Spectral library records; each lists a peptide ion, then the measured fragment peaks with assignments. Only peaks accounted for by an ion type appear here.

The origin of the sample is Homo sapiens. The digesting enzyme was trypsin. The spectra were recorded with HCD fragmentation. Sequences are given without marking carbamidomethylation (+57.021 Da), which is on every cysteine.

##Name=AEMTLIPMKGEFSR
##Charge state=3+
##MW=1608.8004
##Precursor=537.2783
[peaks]
173.093 : 43 "a2", 175.120 : 5 "y1", 187.145 : 7 "TL-CO internal", 201.089 : 38 "b2", 201.107 : 6 "PM-CO internal", 205.101 : 4 "MT-CO internal",
215.086 : 13 "MT-H2O internal", 215.141 : 16 "TL internal", 229.102 : 5 "PM internal", 233.097 : 9 "MT internal", 328.171 : 33 "MTL-H2O internal", 328.227 : 1 "TLI internal",
332.130 : 2 "b3", 346.181 : 13 "MTL internal", 357.196 : 5 "PMK internal", 362.194 : 6 "y6++", 409.222 : 6 "y3", 427.719 : 4 "y7++",
459.265 : 2 "MTLI internal", 476.242 : 64 "y8++", 532.785 : 14 "y9++", 589.326 : 2 "y10++", 589.831 : 3 "y10++ isotope", 595.288 : 19 "y5",
639.851 : 10 "y11++", 696.369 : 3 "y12-H2O++", 705.374 : 15 "y12++", 723.384 : 18 "y6", 854.424 : 9 "y7", 933.461 : 2 "y8-H2O",
934.450 : 3 "y8-NH3", 951.478 : 100 "y8", 1064.564 : 5 "y9", 1177.649 : 2 "y10"
Est. probability: 99%

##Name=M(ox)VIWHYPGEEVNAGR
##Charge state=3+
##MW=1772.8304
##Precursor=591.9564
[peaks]
110.073 : 11 "immonium H", 127.088 : 3 "PG-CO internal", 136.077 : 34 "immonium Y", 155.083 : 3 "PG internal", 175.121 : 6 "y1", 219.118 : 56 "a2",
232.143 : 6 "y2", 247.114 : 17 "b2", 273.137 : 7 "HY-CO internal", 284.126 : 6 "PGE internal", 301.132 : 13 "HY internal", 303.181 : 7 "y3",
324.149 : 11 "WH internal", 360.198 : 15 "b3", 400.197 : 6 "y4-NH3", 417.224 : 28 "y4", 437.234 : 23 "IWH internal", 455.727 : 4 "y9-H2O++",
464.732 : 39 "y9++", 516.294 : 26 "y5", 546.274 : 6 "b4", 600.300 : 8 "IWHY internal", 614.797 : 14 "y11++", 619.341 : 12 "b5-CH4SO",
645.337 : 22 "y6", 683.344 : 9 "b5", 707.828 : 3 "y12++", 764.378 : 16 "y13++", 774.380 : 10 "y7", 782.408 : 9 "b6-CH4SO",
831.400 : 30 "y8", 846.407 : 9 "b6", 928.457 : 100 "y9", 1091.523 : 20 "y10"
Est. probability: 99%

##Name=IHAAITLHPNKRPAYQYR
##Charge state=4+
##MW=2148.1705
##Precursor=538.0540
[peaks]
110.072 : 46 "immonium H", 136.076 : 2 "immonium Y", 175.120 : 5 "y1", 181.110 : 3 "HA-CO internal", 209.105 : 6 "HA internal", 215.140 : 2 "IT internal",
223.157 : 10 "a2", 251.152 : 34 "b2", 256.167 : 2 "AAI internal", 280.141 : 2 "HAA internal", 286.177 : 2 "AIT internal", 322.190 : 7 "b3",
352.200 : 2 "TLH internal", 357.215 : 4 "AAIT internal", 393.225 : 3 "b4", 431.569 : 10 "y10+++", 477.256 : 10 "y7++", 496.302 : 2 "PNKR internal",
506.312 : 2 "b5", 509.782 : 40 "y17++++", 510.032 : 55 "y17++++ isotope", 514.951 : 2 "y12+++", 533.799 : 2 "precursor-NH3++++", 541.303 : 3 "y8++",
548.634 : 7 "y13+++", 579.365 : 3 "a6", 586.328 : 9 "y14+++", 589.350 : 9 "b6-H2O", 598.323 : 9 "y9++", 607.360 : 13 "b6",
610.007 : 11 "y15+++", 633.687 : 33 "y16+++", 638.337 : 8 "y10-NH3++", 646.850 : 100 "y10++", 679.374 : 5 "y17+++", 702.434 : 4 "b7-H2O",
706.872 : 2 "y11-NH3++", 707.372 : 2 "y11-NH3++ isotope", 715.380 : 26 "y11++", 720.452 : 4 "b7", 771.922 : 12 "y12++", 797.397 : 8 "y6",
813.939 : 2 "y13-NH3++", 814.438 : 3 "y13-NH3++ isotope", 822.445 : 27 "y13++", 878.992 : 5 "y14++", 879.493 : 8 "y14++ isotope", 914.503 : 4 "y15++"
Est. probability: 99%

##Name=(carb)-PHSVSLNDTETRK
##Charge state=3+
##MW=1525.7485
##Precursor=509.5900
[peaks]
129.103 : 41 "y1-H2O", 130.087 : 28 "y1-NH3", 147.113 : 32 "y1", 278.125 : 46 "b2", 317.680 : 57 "y5++", 365.158 : 32 "b3",
375.194 : 22 "y6++", 404.262 : 73 "y3", 432.216 : 27 "y7++", 444.211 : 43 "LNDT internal", 446.215 : 61 "b4-H2O", 464.227 : 44 "b4",
532.273 : 28 "y9++", 533.246 : 71 "b5-H2O", 533.307 : 75 "y4", 551.258 : 100 "b5", 625.326 : 40 "y11++", 634.354 : 99 "y5",
646.332 : 42 "b6-H2O", 693.855 : 19 "y12++", 731.369 : 24 "y6-H2O", 749.382 : 87 "y6", 846.397 : 32 "y7-NH3", 863.423 : 60 "y7"
Est. probability: 99%